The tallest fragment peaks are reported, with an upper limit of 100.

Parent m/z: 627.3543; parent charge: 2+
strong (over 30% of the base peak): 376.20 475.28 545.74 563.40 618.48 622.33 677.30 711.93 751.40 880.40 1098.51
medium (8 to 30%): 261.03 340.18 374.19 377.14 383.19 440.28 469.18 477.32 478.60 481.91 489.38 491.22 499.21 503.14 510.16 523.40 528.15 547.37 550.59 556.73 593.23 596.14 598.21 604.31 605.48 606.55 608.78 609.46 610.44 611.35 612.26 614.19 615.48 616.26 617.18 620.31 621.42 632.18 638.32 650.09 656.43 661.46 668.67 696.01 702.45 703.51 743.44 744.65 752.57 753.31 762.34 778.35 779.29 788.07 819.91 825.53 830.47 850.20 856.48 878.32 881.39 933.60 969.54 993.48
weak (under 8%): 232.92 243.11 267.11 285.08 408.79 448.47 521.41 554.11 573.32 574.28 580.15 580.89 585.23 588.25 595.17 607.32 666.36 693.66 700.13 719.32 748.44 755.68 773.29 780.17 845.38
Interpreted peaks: 232.92: a2+, 243.11: b2-H2O+, 261.03: b2+, 374.19: b3+, 376.20: y1+, 377.14: y1+ isotope, 475.28: y2+, 503.14: b4+, 545.74: y7++, 604.31: y3-H2O+, 614.19: b5-H2O+, 618.48: prec-H2O++, 622.33: y3+, 632.18: b5+, 751.40: y4+, 752.57: y4+ isotope, 779.29: b6+, 780.17: b6+ isotope, 878.32: b7+, 880.40: y5+, 881.39: y5+ isotope, 993.48: y6+
Proposed peptides:
1. YPLEEFVK(+229.16) - 99%
Chemical formula: C58[13C]4H93N10[15N]O16; Precursor error: +2.7 ppm; Share of listed intensity explained: 41%; Taxon: Homo sapiens; Observed mass: 1252.694 Da; Residues whose order the peaks leave open: none

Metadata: Source organism: Homo sapiens. Cleaved with trypsin. Fragment spectra were generated by CID and measured on Orbitrap Fusion. Fragment tolerance: 0.5 m/z.